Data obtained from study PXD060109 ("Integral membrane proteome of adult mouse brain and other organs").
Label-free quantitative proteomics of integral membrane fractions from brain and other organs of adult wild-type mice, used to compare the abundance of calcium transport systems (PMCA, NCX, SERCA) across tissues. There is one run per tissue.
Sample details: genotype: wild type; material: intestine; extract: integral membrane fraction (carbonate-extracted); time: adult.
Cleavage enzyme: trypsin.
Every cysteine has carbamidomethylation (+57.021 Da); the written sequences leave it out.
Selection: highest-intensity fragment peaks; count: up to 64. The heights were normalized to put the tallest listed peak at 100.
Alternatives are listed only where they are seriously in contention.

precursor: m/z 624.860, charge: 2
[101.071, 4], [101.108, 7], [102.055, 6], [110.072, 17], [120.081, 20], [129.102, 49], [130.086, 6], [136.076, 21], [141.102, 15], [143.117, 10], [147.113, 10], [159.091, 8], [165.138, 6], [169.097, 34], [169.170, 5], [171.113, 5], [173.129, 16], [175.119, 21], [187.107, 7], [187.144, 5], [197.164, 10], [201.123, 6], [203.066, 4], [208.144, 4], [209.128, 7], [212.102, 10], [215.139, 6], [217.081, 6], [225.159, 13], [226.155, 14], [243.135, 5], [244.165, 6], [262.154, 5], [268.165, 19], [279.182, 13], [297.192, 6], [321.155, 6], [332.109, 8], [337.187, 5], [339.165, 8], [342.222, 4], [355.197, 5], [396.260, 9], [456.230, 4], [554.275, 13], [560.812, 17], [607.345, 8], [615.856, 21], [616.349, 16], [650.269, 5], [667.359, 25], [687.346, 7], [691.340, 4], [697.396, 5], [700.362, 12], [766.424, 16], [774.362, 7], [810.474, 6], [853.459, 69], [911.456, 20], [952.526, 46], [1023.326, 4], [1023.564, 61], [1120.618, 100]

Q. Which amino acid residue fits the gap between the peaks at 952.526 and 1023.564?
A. Gap 71.038: alanine (A), residue mass 71.037.

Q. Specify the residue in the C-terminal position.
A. R, that is, arginine.

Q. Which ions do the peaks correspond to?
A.
y1 175.119
y4 554.275
y5 667.359
y6 766.424
y7 853.459
y8 952.526
y9 1023.564
y10 1120.618
y10^2+ 560.812
b2 226.155
b3 297.192
b4 396.260
b2-H2O 208.144
b2-NH3 209.128
b3-H2O 279.182
a1 101.108
precursor-H2O^2+ 615.856
precursor-NH3^2+ 616.349
int. PA-CO 141.102
int. AV-CO 143.117
int. PA 169.097
int. AV 171.113
int. VS 187.107
int. LT-CO 187.144
int. LT 215.139
int. PAV 268.165
int. PAVS 355.197
immonium F 120.081

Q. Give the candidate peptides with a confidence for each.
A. KPAVSVLTMFR (0.99)

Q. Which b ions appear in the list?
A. b2, b3 and b4.